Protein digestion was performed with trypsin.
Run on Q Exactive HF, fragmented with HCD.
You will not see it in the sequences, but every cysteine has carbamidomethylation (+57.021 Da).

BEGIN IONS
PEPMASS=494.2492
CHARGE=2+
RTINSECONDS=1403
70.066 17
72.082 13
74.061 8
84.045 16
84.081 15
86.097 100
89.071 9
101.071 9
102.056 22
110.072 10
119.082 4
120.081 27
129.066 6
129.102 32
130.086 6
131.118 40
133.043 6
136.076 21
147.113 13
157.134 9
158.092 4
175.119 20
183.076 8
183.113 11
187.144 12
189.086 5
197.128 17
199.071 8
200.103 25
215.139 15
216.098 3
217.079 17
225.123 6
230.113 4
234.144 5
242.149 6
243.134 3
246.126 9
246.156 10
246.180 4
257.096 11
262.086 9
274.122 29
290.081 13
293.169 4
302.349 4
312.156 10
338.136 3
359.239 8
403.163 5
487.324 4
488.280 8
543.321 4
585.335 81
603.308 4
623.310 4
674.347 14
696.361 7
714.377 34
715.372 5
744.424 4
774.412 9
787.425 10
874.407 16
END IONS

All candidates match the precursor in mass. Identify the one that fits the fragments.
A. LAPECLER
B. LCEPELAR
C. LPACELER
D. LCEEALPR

B, LCEPELAR. Matched ions (b and y): 2 for A, 10 for B, 2 for C and 7 for D.

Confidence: 99%
Fragment assignments:
  86.097 imm(L/I)
  585.335 y5
  714.377 y6
  274.122 b2
  102.056 imm(E)
  175.119 y1
  70.066 imm(P)
  874.407 y7
  84.045 imm(E-18)
  215.139 EL-28 internal
  290.081 CE internal
  246.156 y2
  246.126 a2
  262.086 CE-28 internal
  359.239 y3
  488.280 y4
  696.361 y6-18
  133.043 imm(C(cam))
  225.123 EL-18 internal
  403.163 b3
  293.169 y5^2
  158.092 y1-17
  243.134 EL internal